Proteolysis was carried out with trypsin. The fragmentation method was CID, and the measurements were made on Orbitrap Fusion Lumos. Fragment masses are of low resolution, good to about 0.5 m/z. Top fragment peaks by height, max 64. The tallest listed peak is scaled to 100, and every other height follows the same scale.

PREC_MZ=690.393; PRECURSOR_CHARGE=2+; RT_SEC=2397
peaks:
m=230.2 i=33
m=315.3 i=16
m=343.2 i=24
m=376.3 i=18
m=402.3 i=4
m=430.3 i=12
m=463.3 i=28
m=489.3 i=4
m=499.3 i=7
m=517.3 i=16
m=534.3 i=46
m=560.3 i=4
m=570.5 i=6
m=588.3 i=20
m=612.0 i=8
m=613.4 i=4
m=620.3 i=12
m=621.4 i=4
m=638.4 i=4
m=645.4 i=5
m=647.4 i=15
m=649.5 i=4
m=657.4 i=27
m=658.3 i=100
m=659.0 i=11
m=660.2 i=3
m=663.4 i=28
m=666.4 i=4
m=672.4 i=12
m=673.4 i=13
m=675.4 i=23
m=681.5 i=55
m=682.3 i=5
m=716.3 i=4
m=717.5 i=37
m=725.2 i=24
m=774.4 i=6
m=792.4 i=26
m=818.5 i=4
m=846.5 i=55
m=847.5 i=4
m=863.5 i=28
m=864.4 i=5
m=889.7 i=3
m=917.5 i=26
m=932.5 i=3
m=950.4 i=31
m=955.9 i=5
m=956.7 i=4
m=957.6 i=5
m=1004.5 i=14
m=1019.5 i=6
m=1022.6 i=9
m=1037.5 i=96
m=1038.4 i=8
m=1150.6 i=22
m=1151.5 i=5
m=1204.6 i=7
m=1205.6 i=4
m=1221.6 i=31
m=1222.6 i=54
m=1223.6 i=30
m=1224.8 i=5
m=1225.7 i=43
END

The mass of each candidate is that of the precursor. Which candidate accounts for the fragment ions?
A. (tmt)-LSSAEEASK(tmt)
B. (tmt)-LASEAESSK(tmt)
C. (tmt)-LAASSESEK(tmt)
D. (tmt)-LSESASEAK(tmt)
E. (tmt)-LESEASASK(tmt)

Option A. Series b and y, matched ions: 16 for A, 6 for B, 5 for C, 8 for D and 9 for E.

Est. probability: 99%
Annotation: y1 +K(tmt) 376.3, y2 +S 463.3, y3 +A 534.3, y4 +E 663.4, y5 +E 792.4, y6 +A 863.5, y7 +S 950.4, y8 +S 1037.5, b1 +(tmt)-L 343.2, b2 +S 430.3, b3 +S 517.3, b4 +A 588.3, b5 +E 717.5, b6 +E 846.5, b7 +A 917.5, b8 +S 1004.5, y4-H2O 645.4, y5-H2O 774.4, y7-H2O 932.5, y8-H2O 1019.5, b3-H2O 499.3, a1 315.3, a2 402.3, a3 489.3, a4 560.3, a6 818.5, precursor-H2O++ 681.5, b6 M+1 847.5, y6 M+1 864.4, y8 M+1 1038.4